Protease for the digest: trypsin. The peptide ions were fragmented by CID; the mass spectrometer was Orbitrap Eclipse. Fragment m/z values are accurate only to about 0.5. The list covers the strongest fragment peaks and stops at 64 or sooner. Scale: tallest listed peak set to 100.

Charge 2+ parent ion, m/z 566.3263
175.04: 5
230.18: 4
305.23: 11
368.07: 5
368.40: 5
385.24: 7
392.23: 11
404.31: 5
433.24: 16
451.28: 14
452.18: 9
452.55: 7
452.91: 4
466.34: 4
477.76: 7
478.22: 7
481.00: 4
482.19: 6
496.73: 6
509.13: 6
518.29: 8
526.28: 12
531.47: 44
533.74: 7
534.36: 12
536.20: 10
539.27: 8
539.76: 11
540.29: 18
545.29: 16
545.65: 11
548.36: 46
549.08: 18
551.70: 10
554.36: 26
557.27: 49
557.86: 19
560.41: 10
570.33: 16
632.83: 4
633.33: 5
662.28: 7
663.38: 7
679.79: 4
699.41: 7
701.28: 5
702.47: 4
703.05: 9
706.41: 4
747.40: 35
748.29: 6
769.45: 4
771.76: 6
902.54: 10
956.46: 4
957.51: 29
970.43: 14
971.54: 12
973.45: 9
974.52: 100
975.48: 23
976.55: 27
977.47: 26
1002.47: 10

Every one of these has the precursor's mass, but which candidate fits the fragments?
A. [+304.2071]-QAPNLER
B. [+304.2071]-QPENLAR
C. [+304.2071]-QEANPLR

Choice C ([+304.2071]-QEANPLR). Matched b and y fragment ions: 5 for A, 4 for B and 8 for C.

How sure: 98%
Annotation:
175.04	y1
385.24	y3
433.24	b1
482.19	y4-NH3
534.36	a2
545.29	b2-NH3
557.27	precursor-H2O++
570.33	y5
633.33	b3
699.41	y6
747.40	b4
748.29	b4 isotope
957.51	b6